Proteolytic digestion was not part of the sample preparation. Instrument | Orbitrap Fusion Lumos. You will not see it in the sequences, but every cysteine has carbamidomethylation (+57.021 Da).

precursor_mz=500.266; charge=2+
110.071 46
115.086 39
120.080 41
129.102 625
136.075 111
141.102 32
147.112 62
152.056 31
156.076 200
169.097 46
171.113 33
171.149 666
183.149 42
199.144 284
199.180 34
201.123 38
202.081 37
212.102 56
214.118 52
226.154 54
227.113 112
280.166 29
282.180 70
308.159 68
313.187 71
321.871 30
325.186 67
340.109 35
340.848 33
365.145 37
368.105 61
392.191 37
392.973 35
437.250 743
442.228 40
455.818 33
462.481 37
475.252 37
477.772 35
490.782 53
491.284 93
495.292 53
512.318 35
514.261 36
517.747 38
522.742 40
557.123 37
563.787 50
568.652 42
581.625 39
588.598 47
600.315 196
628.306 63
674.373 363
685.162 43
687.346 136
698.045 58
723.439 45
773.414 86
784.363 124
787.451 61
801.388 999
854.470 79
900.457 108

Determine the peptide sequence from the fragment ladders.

In neutral form, the 2+ precursor at m/z 500.266 has a mass of 998.517 Da.

The y series is read from the C-terminus and starts from water plus a proton (19.018):
y1 156.076: +137.058 = H
y2 227.113: +71.037 = A
y4 437.250: +210.137 = possibly L/I + P
y5 600.315: +163.065 = Y
y6 687.346: +87.031 = S
y7 801.388: +114.042 = N
y8 900.457: +99.069 = V
Difference between MH+ and the last y ion: 99.07 = V

b ions in order from the N-terminus, measured from a proton (1.007):
b2 199.144: +198.137 = a gap consistent with V + V
b3 313.187: +114.043 = N
b(n) 773.414: +460.227 = an open gap
Subtract the last b ion from the whole peptide (MH+, less water): 208.10 = possibly A + H

Putting the steps together: VVNSY{210.137}AH. This is not a full sequence.

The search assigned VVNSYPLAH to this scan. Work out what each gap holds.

PL accounts for the 210.137 gap (calc. 210.137).
Total: 998.519 Da calculated, 998.517 Da from the precursor.

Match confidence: confident, 99%
Matched peaks:
801.39	y7
437.25	y4
171.15	a2
199.14	b2
156.08	y1
600.32	y5
687.35	y6
784.36	y7-NH3
227.11	y2
136.08	immonium Y
900.46	y8
773.41	b7
313.19	b3
282.18	int. PLA
214.12	int. VN
110.07	immonium H
202.08	int. NS
392.19	y7-H2O^2
365.15	int. NSY